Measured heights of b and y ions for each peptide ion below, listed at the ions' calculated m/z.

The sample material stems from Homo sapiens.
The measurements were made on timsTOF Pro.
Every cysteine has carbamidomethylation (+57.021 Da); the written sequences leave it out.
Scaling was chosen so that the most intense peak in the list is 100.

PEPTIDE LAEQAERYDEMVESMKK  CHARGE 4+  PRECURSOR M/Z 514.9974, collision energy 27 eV
275.208 <83>[y2] 311.665 <100>[y5^2] 406.248 <58>[y3] 493.280 <48>[y4] 513.267 <19>[b5] 622.323 <59>[y5] 708.336 <83>[y11^2] 718.330 <71>[b12^2]
721.391 <55>[y6] 808.376 <18>[y13^2] 852.432 <6>[y7] 872.406 <60>[y14^2] 981.474 <34>[y8] 1096.501 <25>[y9]

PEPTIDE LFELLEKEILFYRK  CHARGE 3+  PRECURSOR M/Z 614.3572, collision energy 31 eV
261.160 <20>[b2] 303.214 <18>[y2] 363.719 <33>[y5^2] 390.202 <32>[b3] 466.277 <15>[y3] 503.286 <32>[b4] 548.829 <31>[y8^2] 613.346 <23>[y4]
613.351 <100>[y9^2] 616.370 <11>[b5] 669.893 <23>[y10^2] 726.430 <47>[y5] 726.435 <33>[y11^2] 790.956 <98>[y12^2] 839.514 <31>[y6] 864.490 <65>[y13^2]
968.556 <19>[y7] 1002.551 <11>[b8] 1096.651 <30>[y8] 1115.635 <18>[b9] 1225.694 <10>[y9] 1228.719 <14>[b10]

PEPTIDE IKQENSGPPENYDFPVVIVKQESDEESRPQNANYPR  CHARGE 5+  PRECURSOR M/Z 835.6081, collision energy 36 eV
350.685 <89>[b6^2] 370.245 <92>[b3] 379.196 <19>[b7^2] 427.722 <100>[b8^2] 476.248 <94>[b9^2] 499.287 <55>[b4] 540.770 <85>[b10^2] 558.289 <39>[y9^2]
597.791 <75>[b11^2] 601.805 <60>[y10^2] 613.330 <63>[b5] 620.315 <15>[y5] 666.326 <94>[y11^2] 679.323 <34>[b12^2] 700.362 <28>[b6] 730.847 <82>[y12^2]
736.836 <85>[b13^2] 757.384 <99>[b7] 788.361 <54>[y13^2] 810.370 <68>[b14^2] 831.877 <58>[y14^2] 854.437 <94>[b8] 858.897 <46>[b15^2] 896.398 <7>[y15^2]
957.965 <46>[b17^2] 960.428 <79>[y16^2] 1024.475 <36>[y17^2] 1074.009 <25>[y18^2] 1080.532 <41>[b10] 1130.551 <48>[y19^2] 1278.146 <60>[y22^2]

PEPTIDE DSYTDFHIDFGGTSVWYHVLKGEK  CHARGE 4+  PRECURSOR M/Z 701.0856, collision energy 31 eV
405.745 <97>[y7^2] 433.669 <91>[b7^2] 461.272 <97>[y4] 467.177 <58>[b4] 574.356 <79>[y5] 580.317 <99>[y9^2] 621.259 <100>[b10^2] 673.367 <80>[y11^2]
673.424 <52>[y6] 780.912 <62>[y14^2] 810.483 <41>[y7] 854.446 <87>[y15^2] 968.502 <98>[y17^2] 973.547 <31>[y8] 1037.031 <75>[y18^2] 1110.565 <82>[y19^2]

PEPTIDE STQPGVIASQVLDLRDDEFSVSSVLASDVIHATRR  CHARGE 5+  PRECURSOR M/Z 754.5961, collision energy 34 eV
317.146 <48>[b3] 426.762 <83>[y7^2] 527.791 <52>[y9^2] 563.310 <100>[y10^2] 570.288 <30>[b6] 619.852 <41>[y11^2] 669.386 <84>[y12^2] 683.372 <30>[b7]
754.409 <27>[b8] 756.418 <37>[y14^2] 783.436 <25>[b15^2] 805.952 <48>[y15^2] 841.441 <79>[b9] 849.468 <42>[y16^2] 852.516 <42>[y7] 962.984 <60>[b18^2]
1036.518 <30>[b19^2] 1068.568 <38>[b11] 1080.034 <50>[b20^2]